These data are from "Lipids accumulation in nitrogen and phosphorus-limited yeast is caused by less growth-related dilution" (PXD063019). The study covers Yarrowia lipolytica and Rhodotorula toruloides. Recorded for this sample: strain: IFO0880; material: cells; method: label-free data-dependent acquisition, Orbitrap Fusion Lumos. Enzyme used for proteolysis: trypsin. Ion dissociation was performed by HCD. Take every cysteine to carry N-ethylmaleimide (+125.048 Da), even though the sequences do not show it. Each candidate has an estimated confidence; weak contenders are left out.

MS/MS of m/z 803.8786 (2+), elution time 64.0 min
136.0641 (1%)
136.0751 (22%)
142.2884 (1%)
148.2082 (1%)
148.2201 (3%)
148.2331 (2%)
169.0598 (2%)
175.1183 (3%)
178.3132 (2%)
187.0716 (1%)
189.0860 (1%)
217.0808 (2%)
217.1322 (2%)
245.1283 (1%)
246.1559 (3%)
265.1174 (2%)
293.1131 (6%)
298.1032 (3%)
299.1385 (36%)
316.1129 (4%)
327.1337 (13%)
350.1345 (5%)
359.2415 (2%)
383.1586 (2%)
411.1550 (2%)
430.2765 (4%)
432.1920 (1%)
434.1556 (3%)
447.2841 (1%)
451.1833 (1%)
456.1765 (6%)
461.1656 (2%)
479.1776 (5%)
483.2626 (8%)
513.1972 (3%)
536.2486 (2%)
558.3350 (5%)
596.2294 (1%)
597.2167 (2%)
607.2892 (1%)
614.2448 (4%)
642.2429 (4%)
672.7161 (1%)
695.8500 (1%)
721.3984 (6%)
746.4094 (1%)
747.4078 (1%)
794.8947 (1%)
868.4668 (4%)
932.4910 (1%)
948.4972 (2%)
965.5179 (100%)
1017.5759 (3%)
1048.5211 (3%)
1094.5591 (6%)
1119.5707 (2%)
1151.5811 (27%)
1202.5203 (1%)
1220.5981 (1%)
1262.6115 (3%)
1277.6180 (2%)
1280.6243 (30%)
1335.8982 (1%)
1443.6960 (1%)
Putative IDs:
1. YYEGEPFYQAIAR, high
Mass error: -2.3 ppm
Bond coverage: 12 of 12
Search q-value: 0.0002
Protein: BY PROTMAP: gi|472585002|gb|EMS22577.1| sterol 24-C-methyltransferase [Rhodosporidium toruloides NP11] gi|647400861|emb|CDR46685.1| RHTO0S13e00188g1_1 [Rhodosporidium toruloides] (FGENESH: predicted gene_3.271, A0A0K3C8B6)
Residues: 79-91
Taxon: Rhodotorula toruloides
Precursor neutral mass: 1605.743 Da
Residues whose order the peaks leave open: none
Fragment ions: 136.0751 = immonium Y | 169.0598 = int EG-H2O | 175.1183 = y1 | 187.0716 = int EG | 217.1322 = int PF-CO | 245.1283 = int PF | 246.1559 = y2 | 265.1174 = int YE-CO | 293.1131 = int YE | 298.1032 = int EGE-H2O | 299.1385 = a2 | 316.1129 = int EGE | 327.1337 = b2 | 350.1345 = int YEG | 359.2415 = y3 | 430.2765 = y4 | 456.1765 = b3 | 479.1776 = int YEGE | 483.2626 = y8 2+ | 513.1972 = b4 | 536.2486 = int PFYQ | 558.3350 = y5 | 607.2892 = int PFYQA | 614.2448 = a5 | 642.2429 = b5 | 721.3984 = y6 | 868.4668 = y7 | 948.4972 = y8-NH3 | 965.5179 = y8 | 1094.5591 = y9 | 1151.5811 = y10 | 1262.6115 = y11-H2O | 1280.6243 = y11 | 1443.6960 = y12